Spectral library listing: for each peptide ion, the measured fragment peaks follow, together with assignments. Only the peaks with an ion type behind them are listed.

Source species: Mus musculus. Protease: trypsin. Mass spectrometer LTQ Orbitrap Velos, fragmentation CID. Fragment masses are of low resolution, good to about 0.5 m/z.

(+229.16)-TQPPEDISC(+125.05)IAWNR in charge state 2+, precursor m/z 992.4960
	1525.61; 100 (y12)
	1087.52; 65 (y8)
	897.50; 54 (b6)
	974.48; 27 (y7)
	1526.66; 26 (y12 isotope)
	459.34; 25 (b2)
	983.58; 20 (precursor-H2O 2+)
	975.62; 15 (y7 isotope)
	763.26; 14 (y12 2+)
	1509.66; 14 (b11)
	1202.56; 13 (y9)
	1428.58; 13 (y11)
	1088.47; 12 (y8 isotope)
	1636.73; 9 (y13-NH3)
	898.51; 8 (b6 isotope)
	1429.59; 7 (y11 isotope)
	1325.62; 6 (b9)
Match probability: 0.99

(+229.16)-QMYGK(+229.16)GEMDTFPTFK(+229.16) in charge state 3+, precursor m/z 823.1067
	750.00; 100 (b9 2+)
	721.45; 50 (y4)
	873.90; 36 (b11 2+)
	626.93; 23 (b7 2+)
	969.52; 22 (y6)
	1055.64; 18 (y14 2+)
	791.43; 17 (b10-H2O 2+)
	722.42; 16 (y4 isotope)
	908.85; 14 (y12 2+)
	970.46; 12 (y6 isotope)
	652.17; 11 (b3)
	868.57; 11 (y5)
	1215.64; 11 (y8)
	990.15; 6 (y13 2+)
	376.23; 6 (y1)
	922.50; 6 (b12 2+)
Match probability: 0.99

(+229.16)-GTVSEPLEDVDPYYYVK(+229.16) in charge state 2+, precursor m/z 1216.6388
	1061.52; 100 (y6)
	1371.60; 93 (b11)
	1062.58; 25 (y6 isotope)
	1729.78; 24 (y12)
	1157.51; 23 (b9)
	703.38; 21 (b5)
	1275.60; 19 (y8)
	1256.66; 9 (b10)
	1390.66; 8 (y9)
	1176.62; 6 (y7)
	1042.51; 6 (b8)
	675.46; 6 (a5)
	1730.95; 5 (y12 isotope)
	801.42; 5 (y4)
	1794.85; 5 (b14)
	1957.79; 5 (b15)
	1353.71; 5 (b11-H2O)
	1945.78; 4 (y14)
	1276.68; 4 (y8 isotope)
	376.29; 4 (y1)
	685.40; 4 (b5-H2O)
	1631.85; 3 (b13)
	704.36; 3 (b5 isotope)
	1858.79; 3 (y13)
	1354.59; 2 (b11-H2O isotope)
	913.60; 2 (b7)
	1795.88; 2 (b14 isotope)
	800.47; 2 (b6)
	459.24; 2 (a3)
	388.26; 2 (b2)
	1139.56; 2 (b9-H2O)
	802.40; 2 (y4 isotope)
Match probability: 0.99